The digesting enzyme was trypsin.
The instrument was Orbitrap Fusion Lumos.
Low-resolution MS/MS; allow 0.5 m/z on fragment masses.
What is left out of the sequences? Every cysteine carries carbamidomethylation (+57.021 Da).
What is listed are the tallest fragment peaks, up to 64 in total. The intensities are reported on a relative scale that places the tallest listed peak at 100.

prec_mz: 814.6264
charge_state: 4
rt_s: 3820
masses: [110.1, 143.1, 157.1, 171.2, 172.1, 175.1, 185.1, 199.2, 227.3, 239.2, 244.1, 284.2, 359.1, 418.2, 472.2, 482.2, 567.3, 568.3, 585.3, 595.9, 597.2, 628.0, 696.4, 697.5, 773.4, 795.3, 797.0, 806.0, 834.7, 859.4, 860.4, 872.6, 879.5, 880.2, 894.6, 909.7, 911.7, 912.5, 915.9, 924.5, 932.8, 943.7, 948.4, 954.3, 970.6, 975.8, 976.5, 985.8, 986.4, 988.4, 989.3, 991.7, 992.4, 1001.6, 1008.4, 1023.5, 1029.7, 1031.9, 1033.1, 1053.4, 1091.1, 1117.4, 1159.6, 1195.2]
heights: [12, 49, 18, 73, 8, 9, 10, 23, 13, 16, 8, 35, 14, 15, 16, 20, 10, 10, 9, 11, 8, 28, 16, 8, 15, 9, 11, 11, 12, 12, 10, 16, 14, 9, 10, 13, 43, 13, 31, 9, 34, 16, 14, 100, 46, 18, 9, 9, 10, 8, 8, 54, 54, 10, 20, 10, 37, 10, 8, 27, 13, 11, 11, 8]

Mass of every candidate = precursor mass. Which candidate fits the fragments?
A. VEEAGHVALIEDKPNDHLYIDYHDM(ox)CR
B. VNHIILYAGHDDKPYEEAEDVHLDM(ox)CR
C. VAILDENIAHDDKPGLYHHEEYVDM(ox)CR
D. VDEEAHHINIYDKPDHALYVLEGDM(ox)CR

Option C.

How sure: 99%
Ion assignments: imm. H 110.1 | a2 143.1 | y1-H2O 157.1 | b2 171.2 | y1 175.1 | b3 284.2 | y3 482.2 | y4 597.2 | y9++ 628.0 | y5 696.4 | y5 isotope 697.5 | b15++ 795.3 | y19+++ 797.0 | y20+++ or y12++ 834.7 | y6 859.4 | y21+++ 872.6 | y14++ 911.7 | y22+++ 915.9 | b17++ 932.8 | y15++ 975.8 | y7 988.4 | y24+++ 991.7 | b18++ 1001.6 | y8 1117.4